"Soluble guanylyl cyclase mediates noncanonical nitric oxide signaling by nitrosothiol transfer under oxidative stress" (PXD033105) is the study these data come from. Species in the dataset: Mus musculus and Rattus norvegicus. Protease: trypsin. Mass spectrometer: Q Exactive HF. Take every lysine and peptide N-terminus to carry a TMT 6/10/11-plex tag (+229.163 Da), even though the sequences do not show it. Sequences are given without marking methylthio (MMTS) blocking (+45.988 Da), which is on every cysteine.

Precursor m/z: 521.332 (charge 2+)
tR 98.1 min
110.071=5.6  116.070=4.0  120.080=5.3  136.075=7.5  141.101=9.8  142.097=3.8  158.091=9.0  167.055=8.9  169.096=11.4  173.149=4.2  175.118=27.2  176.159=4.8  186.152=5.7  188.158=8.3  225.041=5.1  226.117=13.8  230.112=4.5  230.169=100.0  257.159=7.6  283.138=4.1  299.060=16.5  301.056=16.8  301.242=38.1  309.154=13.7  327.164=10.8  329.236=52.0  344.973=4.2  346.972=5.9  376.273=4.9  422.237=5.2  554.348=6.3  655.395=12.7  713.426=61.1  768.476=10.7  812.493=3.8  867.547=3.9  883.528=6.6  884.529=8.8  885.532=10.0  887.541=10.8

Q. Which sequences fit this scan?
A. VPAGTLVR
Estimated confidence: near certain
Other possibilities: nothing close

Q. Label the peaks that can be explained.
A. {"141.10": "internal PA-28", "158.09": "y1-17", "169.10": "internal PA", "175.12": "y1", "226.12": "internal PAG", "230.11": "internal AGT", "230.17": "cleaved tag", "257.16": "y2-17", "301.24": "a1", "327.16": "internal PAGT", "329.24": "b1", "554.35": "b4", "655.40": "b5", "713.43": "y7", "768.48": "b6", "867.55": "b7"}

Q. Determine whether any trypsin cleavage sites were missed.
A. No.

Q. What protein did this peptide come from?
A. Prostaglandin F2 receptor negative regulator (Ptgfrn, Q9WV91, Mus musculus), residues 26 to 33 (other genes whose proteins hold it: 1).